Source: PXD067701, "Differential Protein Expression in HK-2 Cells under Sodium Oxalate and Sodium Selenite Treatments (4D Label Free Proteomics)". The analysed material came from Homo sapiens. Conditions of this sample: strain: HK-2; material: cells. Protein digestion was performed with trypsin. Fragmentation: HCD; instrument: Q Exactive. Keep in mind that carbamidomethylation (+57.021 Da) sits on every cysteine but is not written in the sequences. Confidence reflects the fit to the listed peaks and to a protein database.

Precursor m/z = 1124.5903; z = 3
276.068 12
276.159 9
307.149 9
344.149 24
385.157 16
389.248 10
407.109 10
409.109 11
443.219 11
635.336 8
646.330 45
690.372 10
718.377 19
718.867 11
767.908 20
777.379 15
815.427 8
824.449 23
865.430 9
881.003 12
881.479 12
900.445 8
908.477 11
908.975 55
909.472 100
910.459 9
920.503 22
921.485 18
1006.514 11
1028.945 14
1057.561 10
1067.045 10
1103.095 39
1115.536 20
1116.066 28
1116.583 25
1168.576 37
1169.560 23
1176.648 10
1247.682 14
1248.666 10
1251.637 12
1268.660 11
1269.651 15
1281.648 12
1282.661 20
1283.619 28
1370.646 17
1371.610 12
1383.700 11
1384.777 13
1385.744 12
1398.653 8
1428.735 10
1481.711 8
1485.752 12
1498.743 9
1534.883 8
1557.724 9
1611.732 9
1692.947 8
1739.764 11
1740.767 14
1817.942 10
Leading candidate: NHELSGLNKEELAVLLLQSDPFFMPEICK (high)
Modifications: only the fixed ones
Matched intensity: 27%
Taxon: Homo sapiens
Order not shown by the fragments: N1-N8, K9-E11, L12-A13, L17-Q18, P21-F23, P25-I27, C28-K29
Explained peaks:
y2 307.149
y5 646.330
b13++ 718.377
b14++ 767.908
y6 777.379
b15-H2O++ 815.427
b15++ 824.449
b8 865.430
b16++ 881.003
y15-H2O++ 910.459
y19-H2O++ 1116.583
y9 1168.576
b11 1251.637
y10 1283.619
y11 1370.646